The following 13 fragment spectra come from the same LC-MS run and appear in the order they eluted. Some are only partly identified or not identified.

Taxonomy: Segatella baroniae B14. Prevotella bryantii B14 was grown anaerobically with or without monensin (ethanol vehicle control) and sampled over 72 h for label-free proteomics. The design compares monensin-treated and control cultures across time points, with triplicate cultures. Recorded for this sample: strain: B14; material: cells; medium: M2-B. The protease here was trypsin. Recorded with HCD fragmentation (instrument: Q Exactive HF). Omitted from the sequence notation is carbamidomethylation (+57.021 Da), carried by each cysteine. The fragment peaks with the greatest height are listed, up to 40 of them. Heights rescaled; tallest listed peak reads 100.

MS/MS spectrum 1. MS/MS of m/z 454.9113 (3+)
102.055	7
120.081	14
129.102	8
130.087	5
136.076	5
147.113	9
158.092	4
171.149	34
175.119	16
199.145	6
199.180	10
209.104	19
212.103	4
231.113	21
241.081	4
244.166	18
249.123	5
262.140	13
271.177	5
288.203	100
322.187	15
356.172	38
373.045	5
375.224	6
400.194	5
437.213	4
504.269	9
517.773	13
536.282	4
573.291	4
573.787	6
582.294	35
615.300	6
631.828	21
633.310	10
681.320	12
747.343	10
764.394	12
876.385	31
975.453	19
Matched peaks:
102.055 imm(E)
136.076 imm(Y)
158.092 y1-NH3
171.149 a2
175.119 y1
199.145 b2
271.177 y2-NH3
288.203 y2
400.194 int ENR
517.773 y8(2+)
573.291 y9-H2O(2+)
573.787 y9-H2O(2+) iso1
582.294 y9(2+)
631.828 y10(2+)
764.394 y6
Peptide: VVENRPYTDLR at M+1 (0.99)
Explained intensity: 48%
Bond coverage: 6 of 10

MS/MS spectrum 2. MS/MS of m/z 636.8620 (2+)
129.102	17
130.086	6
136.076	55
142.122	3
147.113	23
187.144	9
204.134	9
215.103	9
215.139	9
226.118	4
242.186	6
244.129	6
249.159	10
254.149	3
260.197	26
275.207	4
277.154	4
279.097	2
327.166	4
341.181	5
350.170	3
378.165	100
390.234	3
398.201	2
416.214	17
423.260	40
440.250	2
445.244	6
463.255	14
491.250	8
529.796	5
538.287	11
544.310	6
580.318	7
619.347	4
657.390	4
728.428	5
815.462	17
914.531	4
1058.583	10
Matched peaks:
129.102 y1-H2O
130.086 y1-NH3
147.113 y1
187.144 a2
204.134 y2
215.139 b2
226.118 int GSV-H2O
244.129 int GSV
254.149 b3-H2O
341.181 b4-H2O
398.201 y4-H2O
416.214 y4
440.250 b5-H2O
529.796 y11(2+)
544.310 y5
580.318 y12(2+)
657.390 y6
728.428 y7
815.462 y8
914.531 y9
1058.583 y11
Peptide: LTGSVSALKPDGK (0.99)
Explained intensity: 35%
Bond coverage: 10 of 12

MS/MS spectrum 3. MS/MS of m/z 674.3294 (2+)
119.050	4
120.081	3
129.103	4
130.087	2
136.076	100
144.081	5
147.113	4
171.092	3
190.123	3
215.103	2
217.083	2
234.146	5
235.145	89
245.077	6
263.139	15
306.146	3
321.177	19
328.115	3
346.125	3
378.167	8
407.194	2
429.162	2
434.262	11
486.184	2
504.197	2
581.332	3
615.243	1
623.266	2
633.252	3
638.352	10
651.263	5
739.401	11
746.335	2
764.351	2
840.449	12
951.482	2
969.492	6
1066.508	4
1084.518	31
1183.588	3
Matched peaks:
120.081 imm(F)
129.103 y1-H2O
130.087 y1-NH3
136.076 imm(Y)
147.113 y1
215.103 int VD
217.083 int DE-CO
234.146 y2
235.145 a2
245.077 int DE
263.139 b2
306.146 int TGF
321.177 y3
328.115 int DET-H2O
346.125 int DET
378.167 b3
407.194 int TTGF
434.262 y4
581.332 y5
638.352 y6
739.401 y7
840.449 y8
951.482 y9-H2O
969.492 y9
1066.508 y10-H2O
1084.518 y10
1183.588 y11
Peptide: YVDETTGFISSK at M+1 (0.99)
Explained intensity: 91%
Bond coverage: 11 of 11

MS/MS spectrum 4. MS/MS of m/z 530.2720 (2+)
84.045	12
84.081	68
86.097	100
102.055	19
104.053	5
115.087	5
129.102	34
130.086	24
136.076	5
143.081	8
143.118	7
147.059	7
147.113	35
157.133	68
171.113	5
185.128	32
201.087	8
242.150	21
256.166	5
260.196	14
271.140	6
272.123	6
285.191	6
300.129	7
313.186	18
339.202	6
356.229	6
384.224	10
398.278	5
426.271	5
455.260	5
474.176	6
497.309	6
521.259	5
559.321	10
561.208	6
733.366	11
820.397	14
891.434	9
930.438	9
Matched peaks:
84.081 imm(K-NH3)
86.097 imm(L/I)
104.053 imm(M)
129.102 y1-H2O
130.086 y1-NH3
136.076 imm(Y)
147.113 y1
260.196 y2
521.259 p-NH3(2+)
930.438 y8
Peptide: KGDFYGMLK at M+1 (0.70)

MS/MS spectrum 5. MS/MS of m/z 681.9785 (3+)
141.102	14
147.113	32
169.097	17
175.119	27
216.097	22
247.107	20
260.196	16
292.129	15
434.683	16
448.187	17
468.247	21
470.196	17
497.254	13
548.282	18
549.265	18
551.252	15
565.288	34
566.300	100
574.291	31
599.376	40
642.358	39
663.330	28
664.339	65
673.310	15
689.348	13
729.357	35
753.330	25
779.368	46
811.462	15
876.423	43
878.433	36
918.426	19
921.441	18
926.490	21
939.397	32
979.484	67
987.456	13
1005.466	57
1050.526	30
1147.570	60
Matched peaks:
147.113 y1
434.683 b8(2+)
448.187 int M[Oxidation]SVN
548.282 y4-H2O
549.265 y4-NH3
729.357 y5
876.423 y6
939.397 b9
987.456 y7-H2O
1005.466 y7
Peptide: ADPHM[Oxidation]SVNAVEFYQQYK at M+1 (0.85)
Explained intensity: 24%
Bond coverage: 6 of 16

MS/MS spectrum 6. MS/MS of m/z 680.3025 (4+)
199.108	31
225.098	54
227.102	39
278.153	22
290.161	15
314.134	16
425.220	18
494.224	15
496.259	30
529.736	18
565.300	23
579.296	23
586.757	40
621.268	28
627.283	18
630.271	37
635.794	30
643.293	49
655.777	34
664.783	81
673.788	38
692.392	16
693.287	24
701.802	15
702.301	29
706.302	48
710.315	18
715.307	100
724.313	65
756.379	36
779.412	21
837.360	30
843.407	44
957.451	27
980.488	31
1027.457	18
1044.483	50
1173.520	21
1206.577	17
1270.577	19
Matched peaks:
199.108 int TP
225.098 b2
227.102 int PE
278.153 y2
314.134 int PES
425.220 y3
496.259 y4
529.736 b9(2+)
579.296 y5-CH4SO
586.757 b10(2+)
621.268 b11-H2O(2+)
627.283 y11-NH3(2+)
630.271 b11(2+)
635.794 y11(2+)
643.293 y5
664.783 b12-H2O(2+)
673.788 b12(2+)
715.307 b13-H2O(2+)
724.313 b13(2+)
756.379 y6
779.412 y7-CH4SO
837.360 b15(2+)
843.407 y7
957.451 y8
980.488 y9-CH4SO
1027.457 y9-NH3
1044.483 y9
1173.520 y10
1206.577 y11-CH4SO
1270.577 y11
Peptide: HSLYGNRDDNSSTPESNSLM[Oxidation]AFMK at M+1 (0.99)
Explained intensity: 81%
Bond coverage: 15 of 23

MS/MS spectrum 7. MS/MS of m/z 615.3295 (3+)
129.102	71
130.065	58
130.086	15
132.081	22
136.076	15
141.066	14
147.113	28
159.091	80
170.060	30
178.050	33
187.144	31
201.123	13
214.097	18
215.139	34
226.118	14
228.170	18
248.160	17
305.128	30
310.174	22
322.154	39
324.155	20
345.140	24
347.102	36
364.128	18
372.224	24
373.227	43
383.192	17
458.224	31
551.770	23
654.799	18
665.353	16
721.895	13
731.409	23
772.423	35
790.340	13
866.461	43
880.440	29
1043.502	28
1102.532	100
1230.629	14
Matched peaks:
129.102 y1-H2O
130.086 y1-NH3
147.113 y1
159.091 imm(W)
248.160 y2
383.192 b4-H2O
551.770 y9(2+)
665.353 y11(2+)
721.895 y12(2+)
731.409 y6
772.423 y13(2+)
1102.532 y9
1230.629 y10
Peptide: ADITIVKPNCPWTVTK at M+1 (0.99)
Explained intensity: 39%
Bond coverage: 8 of 15

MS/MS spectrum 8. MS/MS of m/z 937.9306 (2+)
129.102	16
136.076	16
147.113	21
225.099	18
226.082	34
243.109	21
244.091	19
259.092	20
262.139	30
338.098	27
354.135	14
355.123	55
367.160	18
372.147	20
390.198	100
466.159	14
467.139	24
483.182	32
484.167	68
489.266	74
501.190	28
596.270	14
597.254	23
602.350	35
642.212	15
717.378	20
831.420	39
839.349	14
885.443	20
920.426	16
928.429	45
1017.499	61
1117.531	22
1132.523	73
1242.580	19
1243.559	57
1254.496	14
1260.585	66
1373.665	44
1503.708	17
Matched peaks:
129.102 y1-H2O
147.113 y1
225.099 b2-H2O
226.082 b2-NH3
243.109 b2
244.091 int NE
259.092 int EE
262.139 y2
355.123 b3-NH3
372.147 b3
390.198 y4
483.182 b4-H2O
484.167 b4-NH3
489.266 y5
501.190 b4
596.270 b5-H2O
597.254 b5-NH3
602.350 y6
717.378 y7
831.420 y8
839.349 b7-H2O
928.429 p-H2O(2+)
1017.499 y9
1132.523 y10
1242.580 y11-H2O
1243.559 y11-NH3
1254.496 b10-H2O
1260.585 y11
1373.665 y12
Peptide: QNEEIQDWNDIVGADK at M+1 (0.99)
Explained intensity: 84%
Bond coverage: 13 of 15

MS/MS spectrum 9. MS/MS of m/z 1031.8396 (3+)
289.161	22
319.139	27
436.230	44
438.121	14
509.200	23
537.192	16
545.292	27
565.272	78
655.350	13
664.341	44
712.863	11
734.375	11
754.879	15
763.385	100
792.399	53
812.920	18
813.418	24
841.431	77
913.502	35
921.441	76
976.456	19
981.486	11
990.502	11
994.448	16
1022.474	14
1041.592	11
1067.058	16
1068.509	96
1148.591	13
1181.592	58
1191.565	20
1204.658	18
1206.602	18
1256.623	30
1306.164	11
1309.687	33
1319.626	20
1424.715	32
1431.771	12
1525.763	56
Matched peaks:
319.139 b3
545.292 y5
913.502 y9
1041.592 y10
1067.058 y20(2+)
1148.591 y21(2+)
1204.658 y11
1256.623 y23(2+)
1306.164 y24(2+)
1431.771 y13
Peptide: GNFYVTDYSDLTGEVQVYKPTGLPETAK at M+1 (0.90)
Explained intensity: 16%
Bond coverage: 10 of 27

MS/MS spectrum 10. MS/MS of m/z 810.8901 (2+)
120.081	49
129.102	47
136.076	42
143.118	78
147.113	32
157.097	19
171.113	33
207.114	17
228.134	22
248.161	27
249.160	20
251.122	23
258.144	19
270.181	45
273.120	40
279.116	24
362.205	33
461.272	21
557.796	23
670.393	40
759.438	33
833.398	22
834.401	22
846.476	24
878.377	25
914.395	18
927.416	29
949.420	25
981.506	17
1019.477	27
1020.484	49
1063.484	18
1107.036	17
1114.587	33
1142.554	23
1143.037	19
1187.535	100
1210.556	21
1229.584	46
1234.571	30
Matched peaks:
120.081 imm(F)
129.102 a2
136.076 imm(Y)
157.097 b2
270.181 b3
927.416 y7
1187.535 y9
Peptide: GVLYPYNMMTFQR at M+1 (0.60)

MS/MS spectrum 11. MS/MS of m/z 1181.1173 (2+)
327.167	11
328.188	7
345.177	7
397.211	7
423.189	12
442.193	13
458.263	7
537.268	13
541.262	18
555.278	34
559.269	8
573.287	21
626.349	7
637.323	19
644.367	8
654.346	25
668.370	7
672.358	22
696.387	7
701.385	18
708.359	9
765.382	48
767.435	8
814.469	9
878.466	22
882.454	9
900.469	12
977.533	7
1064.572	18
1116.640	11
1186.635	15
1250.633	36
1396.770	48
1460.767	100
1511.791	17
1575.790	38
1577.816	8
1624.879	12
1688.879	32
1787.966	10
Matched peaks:
328.188 b3
345.177 int VSGT
397.211 b4-H2O
423.189 y3
555.278 b6-H2O
573.287 b6
637.323 y5
654.346 b7-H2O
672.358 b7
701.385 y7-CH4SO
708.359 y6
765.382 y7
767.435 b8-H2O
814.469 y8-CH4SO
878.466 y8
882.454 b9-H2O
900.469 b9
977.533 y9
1064.572 y10
1186.635 y12-CH4SO
1250.633 y12
1396.770 y14-CH4SO
1460.767 y14
1511.791 y15-CH4SO
1575.790 y15
1624.879 y16-CH4SO
1688.879 y16
Peptide: IDVSGTVLDPIGESVIGATIM[Oxidation]EK at M+1 (0.99)
Explained intensity: 83%
Bond coverage: 13 of 22

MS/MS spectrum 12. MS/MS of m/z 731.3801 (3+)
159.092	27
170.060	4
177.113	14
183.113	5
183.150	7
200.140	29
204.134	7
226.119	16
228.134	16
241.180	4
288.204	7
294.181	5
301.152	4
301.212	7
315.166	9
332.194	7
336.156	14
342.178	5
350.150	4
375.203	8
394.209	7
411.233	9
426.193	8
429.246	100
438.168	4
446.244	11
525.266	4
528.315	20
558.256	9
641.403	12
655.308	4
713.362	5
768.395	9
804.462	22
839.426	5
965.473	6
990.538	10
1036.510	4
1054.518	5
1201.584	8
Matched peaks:
159.092 imm(W)
200.140 a2
204.134 y2
226.119 int QP
228.134 b2
315.166 b3
332.194 y3
350.150 int WY
411.233 y4-H2O
429.246 y4
528.315 y5
558.256 b5
641.403 y6
655.308 b6
768.395 b7
804.462 y7
839.426 b8
965.473 b10-H2O
990.538 y8
1036.510 b11-H2O
1054.518 b11
1201.584 b12
Peptide: NLSDQPIAGSAFWYLVPQGK at M+1 (0.99)
Explained intensity: 73%
Bond coverage: 14 of 19

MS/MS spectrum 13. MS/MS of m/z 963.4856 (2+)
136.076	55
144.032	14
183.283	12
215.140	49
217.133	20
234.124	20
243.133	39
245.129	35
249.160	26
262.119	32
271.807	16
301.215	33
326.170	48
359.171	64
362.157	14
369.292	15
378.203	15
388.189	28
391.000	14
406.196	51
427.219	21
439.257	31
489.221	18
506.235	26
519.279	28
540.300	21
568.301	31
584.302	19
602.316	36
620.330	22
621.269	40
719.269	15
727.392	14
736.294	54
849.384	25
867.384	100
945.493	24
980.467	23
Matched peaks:
136.076 imm(Y)
215.140 a2
217.133 int PF-CO
234.124 int FN-CO
243.133 b2
245.129 int PF
262.119 int FN
326.170 int PVE
359.171 int PFN
362.157 y3
378.203 a3
388.189 b3-H2O
406.196 b3
427.219 int TPVE
439.257 int PVEI
506.235 int PFNF
519.279 b4
602.316 b5-H2O
620.330 b5
621.269 int PFNFD
736.294 int PFNFDD
849.384 y7-H2O
867.384 y7
945.493 b8
980.467 y8
Peptide: EIYITPVEIPFNFDDL at M+1 (0.90)
Explained intensity: 78%
Bond coverage: 7 of 15